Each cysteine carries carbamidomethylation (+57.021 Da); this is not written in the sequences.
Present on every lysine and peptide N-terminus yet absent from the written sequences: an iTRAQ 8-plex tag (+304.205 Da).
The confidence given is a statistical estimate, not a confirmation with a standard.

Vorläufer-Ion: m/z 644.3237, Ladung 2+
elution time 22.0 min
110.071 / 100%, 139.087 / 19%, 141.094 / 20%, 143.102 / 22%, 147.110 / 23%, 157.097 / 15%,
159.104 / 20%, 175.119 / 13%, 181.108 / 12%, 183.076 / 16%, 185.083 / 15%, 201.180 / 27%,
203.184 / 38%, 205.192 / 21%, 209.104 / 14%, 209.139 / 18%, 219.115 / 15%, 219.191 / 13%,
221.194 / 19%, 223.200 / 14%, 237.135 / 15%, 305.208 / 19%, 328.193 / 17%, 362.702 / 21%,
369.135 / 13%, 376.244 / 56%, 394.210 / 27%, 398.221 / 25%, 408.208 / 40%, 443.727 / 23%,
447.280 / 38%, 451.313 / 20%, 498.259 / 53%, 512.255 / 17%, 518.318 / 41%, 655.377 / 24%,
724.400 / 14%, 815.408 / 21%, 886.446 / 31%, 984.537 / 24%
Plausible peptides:
1. AAAHCAHVF, fairly confident
PTMs: only the fixed ones
Monoisotopic mass: 1286.6497 Da
Precursor error: -13.1 ppm
Cleavages seen: 7 of 8
Measured neutral mass: 1286.633 Da
Specificity: one end was not made by the enzyme
Stretches of unproven order: V8-F9
Fragment ions: immonium H at 110.07, int. HV-CO at 209.14, int. HV at 237.14, whole tag at 305.21, b4++ at 328.19, b1 at 376.24, b5++ at 408.21, b6++ at 443.73, b2 at 447.28, b7++ at 512.26, b3 at 518.32, b4 at 655.38, b5 at 815.41, b6 at 886.45

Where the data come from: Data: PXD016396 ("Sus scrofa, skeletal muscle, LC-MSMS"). In terms of species, the sample is from Sus scrofa domesticus. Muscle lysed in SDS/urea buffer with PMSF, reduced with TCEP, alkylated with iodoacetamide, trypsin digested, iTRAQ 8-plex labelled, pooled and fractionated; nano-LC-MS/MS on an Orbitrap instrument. Recorded for this sample: run type: fraction series; strain: Duroc x Landrace x Large White crossbred; material: longissimus dorsi skeletal muscle; multiplexed diets: control (1.31% lysine), lysine deficiency (0.83% lysine), lysine rescue, pooled reference; fraction: 14. Digestion of the proteins employed trypsin. The mass spectrometer used was Orbitrap Fusion, with HCD as the fragmentation method.